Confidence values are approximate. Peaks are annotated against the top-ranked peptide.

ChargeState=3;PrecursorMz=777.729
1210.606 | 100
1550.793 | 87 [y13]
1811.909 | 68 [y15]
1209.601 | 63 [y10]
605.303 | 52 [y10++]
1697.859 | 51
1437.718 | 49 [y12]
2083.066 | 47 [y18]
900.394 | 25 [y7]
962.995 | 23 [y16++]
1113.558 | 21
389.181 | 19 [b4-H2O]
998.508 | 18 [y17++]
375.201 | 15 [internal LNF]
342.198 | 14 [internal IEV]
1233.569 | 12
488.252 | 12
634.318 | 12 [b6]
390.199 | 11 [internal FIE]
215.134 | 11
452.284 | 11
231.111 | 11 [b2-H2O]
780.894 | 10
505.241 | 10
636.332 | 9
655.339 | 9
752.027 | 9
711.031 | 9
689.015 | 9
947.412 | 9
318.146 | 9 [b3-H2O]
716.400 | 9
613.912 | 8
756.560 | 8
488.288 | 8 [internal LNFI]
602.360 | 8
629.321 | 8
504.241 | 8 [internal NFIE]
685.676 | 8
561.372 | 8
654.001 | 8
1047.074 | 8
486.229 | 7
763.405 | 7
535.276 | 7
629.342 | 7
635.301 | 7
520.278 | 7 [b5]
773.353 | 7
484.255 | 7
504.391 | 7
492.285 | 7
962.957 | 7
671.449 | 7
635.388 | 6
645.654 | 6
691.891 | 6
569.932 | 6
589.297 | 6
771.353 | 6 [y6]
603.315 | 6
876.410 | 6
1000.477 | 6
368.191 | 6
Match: FTSALNFIEVPLVEHDLC(cam)AR
Confidence: confident
Could also be: none close
Modifications: carbamidomethylation on C18; Formula: C105H163N27O31S; Share of listed intensity explained: 52%; Bond coverage: 10 of 19; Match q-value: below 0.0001; Measured neutral mass: 2330.165 Da; Residues the ladder does not order: F1-T2, E9-V10, P11-V13, H15-R20

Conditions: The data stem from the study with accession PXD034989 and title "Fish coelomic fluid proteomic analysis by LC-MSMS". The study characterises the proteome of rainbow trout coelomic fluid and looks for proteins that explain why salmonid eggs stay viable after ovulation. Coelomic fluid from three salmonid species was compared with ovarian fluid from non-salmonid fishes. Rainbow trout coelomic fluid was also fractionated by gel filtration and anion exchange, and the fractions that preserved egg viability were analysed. The peptides result from digestion with trypsin. MS instrument: timsTOF Pro.